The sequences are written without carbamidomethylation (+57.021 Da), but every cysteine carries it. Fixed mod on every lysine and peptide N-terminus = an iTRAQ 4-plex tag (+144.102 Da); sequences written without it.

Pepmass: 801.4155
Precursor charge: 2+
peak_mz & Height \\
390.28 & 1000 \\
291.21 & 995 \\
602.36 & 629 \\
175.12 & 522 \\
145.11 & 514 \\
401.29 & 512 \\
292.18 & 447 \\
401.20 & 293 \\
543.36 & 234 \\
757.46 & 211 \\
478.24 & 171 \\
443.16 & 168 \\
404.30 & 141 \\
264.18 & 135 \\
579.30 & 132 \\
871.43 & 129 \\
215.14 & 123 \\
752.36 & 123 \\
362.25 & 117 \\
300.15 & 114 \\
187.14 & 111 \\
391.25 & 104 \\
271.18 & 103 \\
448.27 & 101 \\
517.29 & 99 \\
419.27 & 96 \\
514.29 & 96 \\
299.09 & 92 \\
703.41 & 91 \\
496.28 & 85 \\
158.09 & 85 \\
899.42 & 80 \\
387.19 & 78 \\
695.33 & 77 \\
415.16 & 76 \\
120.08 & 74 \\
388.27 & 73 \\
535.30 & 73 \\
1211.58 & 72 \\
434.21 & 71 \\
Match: FVGSCGFTPDVK 0.99
PTMs: only the fixed ones
Precursor mass error: +0.1 ppm
Intensity explained: 56%
Bonds covered: 10 of 11
Source protein: Transducin beta-like protein 2 (Tbl2, Q9R099)
Location: 239-250
Species: Mus musculus
Identified fragments: 291.21 (y(1)), 390.28 (y(2)), 602.36 (y(4)), 703.41 (y(5)), 1211.58 (y(10)), 292.18 (b(1)), 391.25 (b(2)), 448.27 (b(3)), 535.30 (b(4)), 695.33 (b(5)), 752.36 (b(6)), 899.42 (b(7)), 517.29 (b(4)-H2O), 264.18 (a(1)), 871.43 (a(7)), 120.08 (imm F), 145.11 (whole tag)

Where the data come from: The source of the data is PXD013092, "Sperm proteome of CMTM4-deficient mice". Organism(s): Mus musculus. Sample conditions: material: sperm; itraq mix: Cmtm4 knockout and wild type. enzyme=trypsin. The instrument was Q Exactive.